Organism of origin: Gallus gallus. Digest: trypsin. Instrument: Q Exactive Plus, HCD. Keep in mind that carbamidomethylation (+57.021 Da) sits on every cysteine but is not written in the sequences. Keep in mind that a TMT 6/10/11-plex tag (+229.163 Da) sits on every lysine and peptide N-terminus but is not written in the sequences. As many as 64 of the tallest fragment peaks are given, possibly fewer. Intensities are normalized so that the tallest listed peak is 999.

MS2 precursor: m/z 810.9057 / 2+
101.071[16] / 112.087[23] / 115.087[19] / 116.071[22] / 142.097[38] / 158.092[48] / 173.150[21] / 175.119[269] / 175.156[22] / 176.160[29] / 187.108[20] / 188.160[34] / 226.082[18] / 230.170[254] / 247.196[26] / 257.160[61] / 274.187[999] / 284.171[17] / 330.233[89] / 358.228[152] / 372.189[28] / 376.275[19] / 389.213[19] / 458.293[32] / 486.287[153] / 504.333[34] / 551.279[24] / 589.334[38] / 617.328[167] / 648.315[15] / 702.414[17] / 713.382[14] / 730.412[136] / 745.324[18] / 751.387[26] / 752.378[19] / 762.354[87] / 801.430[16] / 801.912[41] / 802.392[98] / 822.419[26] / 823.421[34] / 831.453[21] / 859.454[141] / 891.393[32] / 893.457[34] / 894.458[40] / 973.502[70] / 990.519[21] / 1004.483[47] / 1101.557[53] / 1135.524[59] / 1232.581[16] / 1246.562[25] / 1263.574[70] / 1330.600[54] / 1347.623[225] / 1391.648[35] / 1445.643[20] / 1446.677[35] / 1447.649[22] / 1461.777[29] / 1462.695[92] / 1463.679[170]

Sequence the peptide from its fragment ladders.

The neutral mass calculated from the precursor m/z 810.9057 and charge 2+ is 1619.797 Da.

y ions, from the C-terminus, starting at water plus a proton (19.018):
y1 175.119: +156.101 = R
y2 274.187: +99.068 = V
y3 389.213: +115.026 = D
y5 648.315: +259.102 = a gap that may be C(+57.02) + V, or M + Q (this step gives no order)
y6 762.354: +114.039 = N
y7 891.393: +129.039 = E
y8 1004.483: +113.090 = L/I
y9 1135.524: +131.041 = M
y10 1263.574: +128.050 = Q
Delta (MH+ - last y): 357.23 = Q with the terminal +229.16

b ions read from the N-terminal end; the starting point is a proton (1.007):
b1 358.228: +357.221 = Q with the terminal +229.16
b2 486.287: +128.059 = Q
b3 617.328: +131.041 = M
b4 730.412: +113.084 = L/I
b5 859.454: +129.042 = E
b6 973.502: +114.048 = N
b7 1101.557: +128.055 = Q
b9 1347.623: +246.066 = a gap that may be D + M (this step gives no order)
From the end of the b ladder to the whole peptide (MH+, less water): 255.17 = a gap that may be R + V (this step gives no order)

Given the precursor mass, the b ion at 1101.557 and the y ion at 389.213 break bonds that are 131.04 apart: M

The spectrum is assigned to QQMLENQMDVR, calculated mass 1619.796 Da. Caveat: nothing in these steps tells L from I.

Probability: 0.99
Fragment ions: y1 175.119, y2 274.187, y3 389.213, y5 648.315, y6 762.354, y7 891.393, y8 1004.483, y9 1135.524, y10 1263.574, b1 358.228, b2 486.287, b3 617.328, b4 730.412, b5 859.454, b6 973.502, b7 1101.557, b9 1347.623, y1-NH3 158.092, y2-NH3 257.160, y3-NH3 372.189, y6-NH3 745.324, y10-NH3 1246.562, b4-NH3 713.382, b9-NH3 1330.600, a1 330.233, a2 458.293, a3 589.334, a4 702.414, a5 831.453, precursor-NH3++ 802.392, imm. Q 101.071, imm. R-NH3 112.087, tag ion 230.170